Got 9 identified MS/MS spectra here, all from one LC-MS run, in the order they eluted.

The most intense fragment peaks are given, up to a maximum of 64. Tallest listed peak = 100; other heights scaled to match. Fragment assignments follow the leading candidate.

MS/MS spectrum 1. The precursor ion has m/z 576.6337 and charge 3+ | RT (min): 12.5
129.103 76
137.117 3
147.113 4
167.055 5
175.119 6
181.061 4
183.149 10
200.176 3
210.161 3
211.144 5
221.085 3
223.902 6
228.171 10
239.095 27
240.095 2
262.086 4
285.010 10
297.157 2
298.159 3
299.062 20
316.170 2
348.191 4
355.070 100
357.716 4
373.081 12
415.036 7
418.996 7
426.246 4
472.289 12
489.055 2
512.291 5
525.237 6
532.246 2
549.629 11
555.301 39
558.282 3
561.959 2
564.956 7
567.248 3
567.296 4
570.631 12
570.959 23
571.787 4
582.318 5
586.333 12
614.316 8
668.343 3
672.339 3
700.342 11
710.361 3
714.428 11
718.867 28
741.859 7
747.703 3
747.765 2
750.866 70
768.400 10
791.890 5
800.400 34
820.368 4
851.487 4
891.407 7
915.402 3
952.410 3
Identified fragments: 175.12: y(1) +R | 472.29: y(4) +PSL | 586.33: y(5) +N | 714.43: y(6) +K | 357.72: y(6)(2+) | 851.49: y(7) +H | 426.25: y(7)(2+) | 614.32: y(10)(2+) +M[Oxidation]QT | 700.34: y(12)(2+) +GD | 750.87: y(13)(2+) +T | 800.40: y(14)(2+) +V | 228.17: b(2) +KV | 571.79: b(10)(2+) | 582.32: y(10)-64(2+) | 668.34: y(12)-64(2+) | 718.87: y(13)-64(2+) | 741.86: y(13)-18(2+) | 768.40: y(14)-64(2+) | 791.89: y(14)-17(2+) | 210.16: b(2)-18 | 211.14: b(2)-17 | 200.18: a(2) | 555.30: precursor-64(3+) | 570.63: precursor-18(3+) | 570.96: precursor-17(3+)
Candidate sequences: {"KVTGDM[Oxidation]QTHKNPSLR": "99%"}
Precursor mass error: +0.5 ppm; Bond coverage: 9 of 14; Observed mass: 1726.879 Da; Order taken from the database: G4-D5, M6-T8, P12-L14

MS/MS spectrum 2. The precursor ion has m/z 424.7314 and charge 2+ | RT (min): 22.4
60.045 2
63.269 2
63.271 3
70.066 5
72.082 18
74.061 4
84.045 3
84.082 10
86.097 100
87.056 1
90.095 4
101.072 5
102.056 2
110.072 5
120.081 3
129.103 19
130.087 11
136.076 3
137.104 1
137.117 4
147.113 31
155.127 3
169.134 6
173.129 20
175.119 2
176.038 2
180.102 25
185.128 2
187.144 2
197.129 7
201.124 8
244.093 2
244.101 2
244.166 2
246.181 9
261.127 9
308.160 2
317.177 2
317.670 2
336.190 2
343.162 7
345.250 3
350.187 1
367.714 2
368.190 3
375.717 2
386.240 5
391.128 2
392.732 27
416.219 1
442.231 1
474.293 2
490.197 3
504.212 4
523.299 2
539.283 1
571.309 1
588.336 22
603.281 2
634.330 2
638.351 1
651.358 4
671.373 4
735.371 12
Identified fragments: 147.11: y(1) +K | 246.18: y(2) +V | 345.25: y(3) +V | 474.29: y(4) +E | 588.34: y(5) +N | 735.37: y(6) +M[Oxidation] | 368.19: y(6)(2+) | 261.13: b(2) +LM[Oxidation] | 504.21: b(4) +NE | 603.28: b(5) +V | 129.10: y(1)-18 | 130.09: y(1)-17 | 571.31: y(5)-17 | 671.37: y(6)-64 | 336.19: y(6)-64(2+) | 197.13: b(2)-64 | 539.28: b(5)-64 | 638.35: b(6)-64 | 392.73: precursor-64(2+) | 416.22: precursor-17(2+) | 244.09: int(NE) | 343.16: int(NEV) | 391.13: int(M[Oxidation]NE) | 442.23: int(NEVV) | 490.20: int(M[Oxidation]NEV) | 72.08: imm(V) | 84.05: imm(E-18) | 84.08: imm(K-17) | 86.10: imm(L/I) | 87.06: imm(N) | 102.06: imm(E)
Candidate sequences: {"LM[Oxidation]NEVVK": "99%"}
Precursor mass error: +1.1 ppm; Bond coverage: 6 of 6; Observed mass: 847.448 Da; Order taken from the database: none

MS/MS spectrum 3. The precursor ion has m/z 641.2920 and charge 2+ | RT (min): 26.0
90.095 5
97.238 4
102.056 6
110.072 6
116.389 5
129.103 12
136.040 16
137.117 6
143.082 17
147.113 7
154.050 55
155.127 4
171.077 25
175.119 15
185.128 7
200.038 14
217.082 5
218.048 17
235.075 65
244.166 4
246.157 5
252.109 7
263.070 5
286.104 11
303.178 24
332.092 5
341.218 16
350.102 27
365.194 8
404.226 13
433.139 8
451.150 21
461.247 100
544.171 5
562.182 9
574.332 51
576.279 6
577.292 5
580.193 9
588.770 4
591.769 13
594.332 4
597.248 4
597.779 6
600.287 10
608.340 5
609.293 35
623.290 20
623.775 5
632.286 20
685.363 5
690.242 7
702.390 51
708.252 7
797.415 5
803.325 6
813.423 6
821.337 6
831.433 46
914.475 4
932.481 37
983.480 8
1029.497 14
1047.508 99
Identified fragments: 175.12: y(1) +R | 246.16: y(2) +A | 303.18: y(3) +G | 404.23: y(4) +T | 461.25: y(5) +G | 574.33: y(6) +L | 702.39: y(7) +Q | 831.43: y(8) +E | 932.48: y(9) +T | 1047.51: y(10) +D | 597.78: y(11)(2+) +M[Oxidation] | 235.08: b(2) +SM[Oxidation] | 350.10: b(3) +D | 451.15: b(4) +T | 580.19: b(5) +E | 708.25: b(6) +Q | 821.34: b(7) +L | 685.36: y(7)-17 | 813.42: y(8)-18 | 914.48: y(9)-18 | 1029.50: y(10)-18 | 588.77: y(11)-18(2+) | 171.08: b(2)-64 | 286.10: b(3)-64 | 332.09: b(3)-18 | 433.14: b(4)-18 | 562.18: b(5)-18 | 690.24: b(6)-18 | 803.33: b(7)-18 | 609.29: precursor-64(2+) | 632.29: precursor-18(2+) | 217.08: int(DT) | 263.07: int(M[Oxidation]D) | 102.06: imm(E)
Candidate sequences: {"SM[Oxidation]DTEQLGTGAR": "99%"}
Precursor mass error: +2.2 ppm; Bond coverage: 11 of 11; Observed mass: 1280.569 Da; Order taken from the database: none

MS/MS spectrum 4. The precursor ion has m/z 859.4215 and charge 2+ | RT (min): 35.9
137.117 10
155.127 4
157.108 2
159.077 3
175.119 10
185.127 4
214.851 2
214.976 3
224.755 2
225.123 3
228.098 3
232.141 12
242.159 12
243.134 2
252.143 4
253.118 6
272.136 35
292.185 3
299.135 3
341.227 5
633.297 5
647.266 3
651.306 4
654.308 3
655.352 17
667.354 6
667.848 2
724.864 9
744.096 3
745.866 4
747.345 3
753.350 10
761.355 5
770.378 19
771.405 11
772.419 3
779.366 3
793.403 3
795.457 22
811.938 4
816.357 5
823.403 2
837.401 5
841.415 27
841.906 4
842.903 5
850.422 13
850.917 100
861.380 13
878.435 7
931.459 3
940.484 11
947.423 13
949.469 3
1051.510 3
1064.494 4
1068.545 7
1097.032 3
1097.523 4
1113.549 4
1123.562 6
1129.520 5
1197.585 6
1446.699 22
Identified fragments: 175.12: y(1) +R | 771.41: y(7) | 1446.70: y(13) | 272.14: b(2) +RD | 747.35: b(6) | 947.42: b(8) +AE | 157.11: y(1)-18
Candidate sequences: {"RDPSYQAEPGNTINR": "90%"}
Precursor mass error: +6.1 ppm; Bond coverage: 4 of 14; Observed mass: 1716.828 Da; Order taken from the database: R1-D2, P3-Q6, A7-E8, P9-N14

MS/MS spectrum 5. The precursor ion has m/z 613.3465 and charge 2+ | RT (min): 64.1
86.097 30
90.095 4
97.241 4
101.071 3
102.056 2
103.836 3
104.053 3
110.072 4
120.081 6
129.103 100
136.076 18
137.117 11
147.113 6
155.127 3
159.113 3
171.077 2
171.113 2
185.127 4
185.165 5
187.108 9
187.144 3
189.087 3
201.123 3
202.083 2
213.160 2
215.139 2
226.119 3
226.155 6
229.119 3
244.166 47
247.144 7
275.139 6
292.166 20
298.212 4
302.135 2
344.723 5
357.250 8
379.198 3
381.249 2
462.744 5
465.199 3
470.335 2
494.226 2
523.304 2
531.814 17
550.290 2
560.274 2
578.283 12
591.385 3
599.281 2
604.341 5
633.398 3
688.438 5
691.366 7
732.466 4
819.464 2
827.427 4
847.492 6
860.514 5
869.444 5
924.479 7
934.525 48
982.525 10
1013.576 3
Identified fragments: 147.11: y(1) +K | 244.17: y(2) +P | 357.25: y(3) +L | 470.34: y(4) +L | 633.40: y(5) +Y | 732.47: y(6) +V | 847.49: y(7) +D | 934.53: y(8) +S | 531.81: y(9)(2+) +K | 292.17: b(2) +YK | 379.20: b(3) +S | 494.23: b(4) +D | 869.44: b(7) +VYL | 982.53: b(8) +L | 129.10: y(1)-18 | 226.16: y(2)-18 | 523.30: y(9)-17(2+) | 275.14: b(2)-17 | 604.34: precursor-18(2+) | 302.14: int(SDV) | 465.20: int(SDVY) | 86.10: imm(L/I) | 136.08: imm(Y)
Candidate sequences: {"YKSDVYLLPK": "99%"}
Precursor mass error: +2.5 ppm; Bond coverage: 9 of 9; Observed mass: 1224.678 Da; Order taken from the database: none

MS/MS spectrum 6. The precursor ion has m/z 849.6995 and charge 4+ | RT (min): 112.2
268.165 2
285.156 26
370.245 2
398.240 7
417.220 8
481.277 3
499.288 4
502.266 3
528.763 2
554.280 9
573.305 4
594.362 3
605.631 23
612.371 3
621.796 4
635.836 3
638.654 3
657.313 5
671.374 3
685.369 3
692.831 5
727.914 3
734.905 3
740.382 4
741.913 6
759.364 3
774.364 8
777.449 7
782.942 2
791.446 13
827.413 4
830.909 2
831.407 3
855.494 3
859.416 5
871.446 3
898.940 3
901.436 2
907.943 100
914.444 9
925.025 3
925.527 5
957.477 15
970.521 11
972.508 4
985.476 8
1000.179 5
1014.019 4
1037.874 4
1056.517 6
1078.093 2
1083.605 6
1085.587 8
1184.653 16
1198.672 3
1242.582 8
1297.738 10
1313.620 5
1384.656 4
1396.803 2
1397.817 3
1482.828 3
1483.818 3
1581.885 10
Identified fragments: 417.22: y(4) | 554.28: y(5) +H | 740.38: y(7) +SV | 827.41: y(8) +S | 914.44: y(9) +S | 985.48: y(10) +A | 1056.52: y(11) +A | 528.76: y(11)(2+) | 1242.58: y(13) +GE | 621.80: y(13)(2+) | 1313.62: y(14) +A | 657.31: y(14)(2+) | 1384.66: y(15) +A | 692.83: y(15)(2+) | 774.36: y(16)(2+) +Y | 830.91: y(17)(2+) +L | 859.42: y(18)(2+) +G | 907.94: y(19)(2+) +P | 605.63: y(19)(3+) | 957.48: y(20)(2+) +V | 638.65: y(20)(3+) | 1014.02: y(21)(2+) +I | 1000.18: y(30)(3+) | 1037.87: y(31)(3+) +I | 285.16: b(3) +GQV | 398.24: b(4) +I | 499.29: b(5) +T | 612.37: b(6) +I | 855.49: b(8) +DK | 970.52: b(9) +D | 635.84: b(12)(2+) +GKD | 685.37: b(13)(2+) +V | 1482.83: b(14) +I | 741.91: b(14)(2+) | 1581.89: b(15) +V | 791.45: b(15)(2+) | 925.03: b(18)(2+) +PGL | 671.37: b(19)(3+) +Y | 898.94: y(19)-18(2+) | 481.28: b(5)-18 | 594.36: b(6)-18 | 370.25: a(4) | 268.17: int(PGL) | 502.27: int(PGLYA) | 573.31: int(PGLYAA) | 831.41: y(17)(2+)+i | 925.53: b(18)(2+)+i
Candidate sequences: {"GQVITIDKDGKDVIVPGLYAAGEAASSSVHGANR": "99%"}
Precursor mass error: +6.1 ppm; Bond coverage: 23 of 33; Observed mass: 3394.769 Da; Order taken from the database: G1-V3, D7-K8, G10-D12, G22-E23, S28-V29, G31-R34

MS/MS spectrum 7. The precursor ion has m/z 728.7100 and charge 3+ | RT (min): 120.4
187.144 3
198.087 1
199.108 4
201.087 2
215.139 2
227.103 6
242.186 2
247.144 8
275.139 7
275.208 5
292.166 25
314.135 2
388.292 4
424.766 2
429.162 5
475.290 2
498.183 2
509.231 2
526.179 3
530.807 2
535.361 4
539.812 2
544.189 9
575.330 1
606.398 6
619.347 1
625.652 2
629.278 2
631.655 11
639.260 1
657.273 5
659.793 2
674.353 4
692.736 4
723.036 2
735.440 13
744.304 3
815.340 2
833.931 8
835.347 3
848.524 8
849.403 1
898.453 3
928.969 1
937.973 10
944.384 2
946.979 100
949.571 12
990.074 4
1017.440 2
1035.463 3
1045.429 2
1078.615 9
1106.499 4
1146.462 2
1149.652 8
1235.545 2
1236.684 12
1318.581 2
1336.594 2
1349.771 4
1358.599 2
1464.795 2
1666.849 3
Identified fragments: 275.21: y(2) +KK | 388.29: y(3) +L | 535.36: y(4) +F | 606.40: y(5) +A | 735.44: y(6) +E | 848.52: y(7) +I | 424.77: y(7)(2+) | 949.57: y(8) +T | 475.29: y(8)(2+) | 1078.62: y(9) +E | 539.81: y(9)(2+) | 1149.65: y(10) +A | 575.33: y(10)(2+) | 1236.68: y(11) +S | 1349.77: y(12) +L | 1464.80: y(13) +D | 1666.85: y(15) +SD | 833.93: y(15)(2+) | 898.45: y(16)(2+) +E | 946.98: y(17)(2+) +P | 631.66: y(17)(3+) | 674.35: y(18)(3+) +K | 292.17: b(2) +YK | 835.35: b(7) | 1035.46: b(9) +LS | 1106.50: b(10) +A | 1235.55: b(11) +E | 1336.59: b(12) +T | 530.81: y(9)-18(2+) | 937.97: y(17)-18(2+) | 275.14: b(2)-17 | 509.23: b(9)-18(2+) | 1318.58: b(12)-18 | 659.79: b(12)-18(2+) | 723.04: precursor-17(3+) | 187.14: int(TI-28) | 199.11: int(PE-28) | 201.09: int(AE) | 215.14: int(TI) | 227.10: int(PE) | 242.19: int(LK) | 314.14: int(PES) | 429.16: int(PESD) | 544.19: int(PESDD) | 657.27: int(PESDDL)
Candidate sequences: {"YKPESDDLSAETIEAFLKK": "99%"}
Precursor mass error: +3.8 ppm; Bond coverage: 16 of 18; Observed mass: 2183.108 Da; Order taken from the database: S5-D6

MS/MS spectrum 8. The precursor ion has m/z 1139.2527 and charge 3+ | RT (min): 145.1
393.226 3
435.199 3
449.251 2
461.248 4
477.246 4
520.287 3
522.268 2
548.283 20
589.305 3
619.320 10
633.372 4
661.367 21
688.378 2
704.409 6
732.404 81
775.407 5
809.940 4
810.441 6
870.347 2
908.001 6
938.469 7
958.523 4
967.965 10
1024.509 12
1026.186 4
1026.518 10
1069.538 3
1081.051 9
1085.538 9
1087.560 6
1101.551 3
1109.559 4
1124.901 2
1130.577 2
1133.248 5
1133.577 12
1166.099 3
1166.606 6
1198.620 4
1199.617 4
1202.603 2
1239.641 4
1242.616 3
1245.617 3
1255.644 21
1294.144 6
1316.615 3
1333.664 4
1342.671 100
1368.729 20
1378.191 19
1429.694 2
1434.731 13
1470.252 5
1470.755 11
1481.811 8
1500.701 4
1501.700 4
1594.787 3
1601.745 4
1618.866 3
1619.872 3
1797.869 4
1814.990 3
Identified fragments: 461.25: y(4) | 589.31: y(5) +Q | 688.38: y(6) +V | 775.41: y(7) +S | 938.47: y(8) +Y | 1085.54: y(9) +F | 1198.62: y(10) +L | 1255.64: y(11) +G | 1368.73: y(12) +I | 1481.81: y(13) +I | 1618.87: y(14) +H | 809.94: y(14)(2+) | 1814.99: y(16) +PV | 908.00: y(16)(2+) | 958.52: y(17)(2+) +T | 1087.56: y(19)(2+) +EE | 1245.62: y(23)(2+) | 1294.14: y(24)(2+) +P | 1342.67: y(25)(2+) +P | 1378.19: y(26)(2+) +A | 1434.73: y(27)(2+) +L | 1470.25: y(28)(2+) +A | 1026.19: y(29)(3+) +H | 1101.55: y(31)(3+) +PE | 477.25: b(4) | 548.28: b(5) +A | 661.37: b(6) +L | 732.40: b(7) +A | 1242.62: b(13) | 1500.70: b(15) +EE | 1601.75: b(16) +T | 1797.87: b(18) +PV | 967.97: b(19)(2+) +H | 1024.51: b(20)(2+) +I | 1081.05: b(21)(2+) +I | 1109.56: b(22)(2+) +G | 1166.10: b(23)(2+) +L | 1239.64: b(24)(2+) +F | 619.32: y(11)-18(2+) | 1333.66: y(25)-18(2+) | 1594.79: y(30)-17(2+) | 449.25: a(4) | 520.29: a(5) | 633.37: a(6) | 704.41: a(7) | 1133.25: precursor-18(3+) | 1133.58: precursor-17(3+) | 393.23: int(HALA) | 435.20: int(PEHA) | 810.44: y(14)(2+)+i | 1026.52: y(29)(3+)+i | 1166.61: b(23)(2+)+i | 1199.62: y(10)+i | 1470.76: y(28)(2+)+i | 1501.70: b(15)+i | 1619.87: y(14)+i
Candidate sequences: {"LPEHALAPPSGGDEETPVHIIGLFYSVQSAQR": "99%"}
Precursor mass error: +4.5 ppm; Bond coverage: 22 of 31; Observed mass: 3414.736 Da; Order taken from the database: P2-E3, S10-D13, P17-V18, S29-R32

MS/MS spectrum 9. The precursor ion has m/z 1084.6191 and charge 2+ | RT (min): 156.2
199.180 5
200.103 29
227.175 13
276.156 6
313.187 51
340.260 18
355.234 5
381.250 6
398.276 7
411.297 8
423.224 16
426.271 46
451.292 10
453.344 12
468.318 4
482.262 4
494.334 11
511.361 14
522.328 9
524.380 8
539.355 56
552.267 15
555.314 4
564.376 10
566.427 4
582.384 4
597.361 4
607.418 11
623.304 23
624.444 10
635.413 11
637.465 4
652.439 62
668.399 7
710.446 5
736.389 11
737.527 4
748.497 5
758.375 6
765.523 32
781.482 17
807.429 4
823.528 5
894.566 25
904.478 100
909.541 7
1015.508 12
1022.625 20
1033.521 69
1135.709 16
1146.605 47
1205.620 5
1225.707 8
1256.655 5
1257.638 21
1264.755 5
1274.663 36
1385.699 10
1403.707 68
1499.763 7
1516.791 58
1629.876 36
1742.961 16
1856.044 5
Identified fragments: 276.16: y(2) +EK | 423.22: y(3) +F | 552.27: y(4) +E | 623.30: y(5) +A | 736.39: y(6) +L | 807.43: y(7) +A | 904.48: y(8) +P | 1033.52: y(9) +E | 1146.61: y(10) +I | 1274.66: y(11) +Q | 1403.71: y(12) +E | 1516.79: y(13) +L | 1629.88: y(14) +L | 1742.96: y(15) +L | 1856.04: y(16) +L | 200.10: b(2) +AQ | 313.19: b(3) +I | 426.27: b(4) +L | 539.36: b(5) +L | 652.44: b(6) +L | 765.52: b(7) +L | 894.57: b(8) +E | 1022.63: b(9) +Q | 1135.71: b(10) +I | 1264.76: b(11) +E | 1015.51: y(9)-18 | 1256.66: y(11)-18 | 1257.64: y(11)-17 | 1385.70: y(12)-18 | 1499.76: y(13)-17 | 522.33: b(5)-17 | 635.41: b(6)-17 | 748.50: b(7)-17 | 398.28: a(4) | 511.36: a(5) | 624.44: a(6) | 737.53: a(7) | 199.18: int(IL-28) | 227.18: int(IL) | 340.26: int(ILL) | 355.23: int(QIL) | 453.34: int(ILLL) | 468.32: int(QILL) | 482.26: int(PALAE)
Candidate sequences: {"AQILLLLEQIEPALAEFEK": "99%"}
Precursor mass error: +4.4 ppm; Bond coverage: 16 of 18; Observed mass: 2167.224 Da; Order taken from the database: A1-Q2, E18-K19

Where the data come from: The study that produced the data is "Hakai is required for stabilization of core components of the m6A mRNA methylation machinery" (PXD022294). Species of origin: Drosophila melanogaster. Protein cleavage by trypsin. Setup: Q Exactive Plus, HCD.